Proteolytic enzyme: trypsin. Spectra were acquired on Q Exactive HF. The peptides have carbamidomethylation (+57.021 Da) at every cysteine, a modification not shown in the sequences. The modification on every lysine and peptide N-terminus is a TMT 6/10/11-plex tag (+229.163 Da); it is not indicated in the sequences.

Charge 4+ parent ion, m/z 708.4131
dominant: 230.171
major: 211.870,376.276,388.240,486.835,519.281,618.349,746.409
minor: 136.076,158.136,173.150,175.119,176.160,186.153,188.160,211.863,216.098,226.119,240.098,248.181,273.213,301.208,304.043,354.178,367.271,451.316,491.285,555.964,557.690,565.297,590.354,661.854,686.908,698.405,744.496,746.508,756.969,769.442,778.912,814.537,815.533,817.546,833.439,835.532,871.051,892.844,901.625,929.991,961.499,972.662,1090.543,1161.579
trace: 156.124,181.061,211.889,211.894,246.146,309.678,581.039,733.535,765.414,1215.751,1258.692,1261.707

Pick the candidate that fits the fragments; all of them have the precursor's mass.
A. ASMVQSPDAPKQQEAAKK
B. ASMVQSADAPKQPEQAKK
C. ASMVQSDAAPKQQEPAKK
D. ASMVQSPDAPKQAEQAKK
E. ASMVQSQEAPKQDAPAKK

E, that is, ASMVQSQEAPKQDAPAKK. Count the b and y ions that match: 9 for A, 12 for B, 14 for C, 9 for D and 21 for E.

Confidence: 0.99
Annotation: 230.17 is tag ion | 519.28 is b3+ | 618.35 is b4+ | 486.84 is y5++ | 376.28 is y1+ | 746.41 is b5+ | 388.24 is b2+ | 901.63 is y4+ | 1090.54 is b8+ | 698.41 is internal-PKQD | 835.53 is y9++ | 929.99 is b13++ | 972.66 is y5+ | 833.44 is b6+ | 301.21 is b1+ | 451.32 is y4++ | 590.35 is a4+ | 1161.58 is b9+ | 367.27 is y2++ | 871.05 is y10++ | 491.29 is a3+ | 769.44 is internal-PKQDA | 273.21 is a1+ | 961.50 is b7+ | 216.10 is internal-QS | 733.54 is y2+ | 581.04 is y10+++ | 1215.75 is y7+